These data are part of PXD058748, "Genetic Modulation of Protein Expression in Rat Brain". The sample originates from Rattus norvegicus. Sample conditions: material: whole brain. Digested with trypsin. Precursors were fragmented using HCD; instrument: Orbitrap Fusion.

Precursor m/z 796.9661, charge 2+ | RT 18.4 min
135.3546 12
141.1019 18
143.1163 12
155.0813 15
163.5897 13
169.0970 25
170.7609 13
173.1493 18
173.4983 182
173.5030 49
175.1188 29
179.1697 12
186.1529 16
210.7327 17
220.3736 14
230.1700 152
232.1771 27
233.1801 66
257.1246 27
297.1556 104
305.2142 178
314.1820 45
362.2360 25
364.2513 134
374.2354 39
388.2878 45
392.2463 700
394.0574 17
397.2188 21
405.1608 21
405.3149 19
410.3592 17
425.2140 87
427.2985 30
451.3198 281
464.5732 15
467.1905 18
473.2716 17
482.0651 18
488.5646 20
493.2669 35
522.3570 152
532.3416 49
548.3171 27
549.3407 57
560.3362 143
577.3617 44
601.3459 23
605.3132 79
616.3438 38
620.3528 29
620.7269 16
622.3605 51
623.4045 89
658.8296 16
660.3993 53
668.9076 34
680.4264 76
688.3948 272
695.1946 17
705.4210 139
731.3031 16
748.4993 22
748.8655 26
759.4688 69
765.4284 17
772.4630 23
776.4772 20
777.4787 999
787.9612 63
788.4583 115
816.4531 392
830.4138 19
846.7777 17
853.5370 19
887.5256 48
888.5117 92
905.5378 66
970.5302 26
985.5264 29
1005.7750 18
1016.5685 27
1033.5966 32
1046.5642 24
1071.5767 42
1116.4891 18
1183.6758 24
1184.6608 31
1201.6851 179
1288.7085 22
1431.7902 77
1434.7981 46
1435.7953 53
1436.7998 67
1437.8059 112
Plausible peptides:
1. [TMTpro]-SPAQQPGTAK[TMTpro] | 0.99
PTMs: a TMTpro tag on the N-terminus and a TMTpro tag on K10
Molecular formula: C57[13C]14H119N15[15N]4O21
Calculated mass: 1591.9179 Da
Mass error: -0.2 ppm
Share of listed intensity explained: 68%
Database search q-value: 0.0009
From protein: Protein piccolo (Pclo, Q9JKS6)
Residues: 346-355
Organism: Rattus norvegicus
Peak annotations:
141.1019,internal PA-CO
155.0813,internal PG
169.0970,internal PA
257.1246,internal QQ
297.1556,internal PAQ
305.2142,cleaved tag
364.2513,a(1)
392.2463,b(1)
425.2140,internal PAQQ
451.3198,y(1)
522.3570,y(2)
532.3416,a(3)
560.3362,b(3)
601.3459,y(9) 2+
623.4045,y(3)
660.3993,a(4)
680.4264,y(4)
688.3948,b(4)
759.4688,y(5)-H2O
777.4787,y(5)
787.9612,prec-H2O 2+
788.4583,prec-NH3 2+
816.4531,b(5)
887.5256,y(6)-H2O
888.5117,y(6)-NH3
905.5378,y(6)
970.5302,b(7)
1016.5685,y(7)-NH3
1033.5966,y(7)
1071.5767,b(8)
1183.6758,y(9)-H2O
1184.6608,y(9)-NH3
1201.6851,y(9)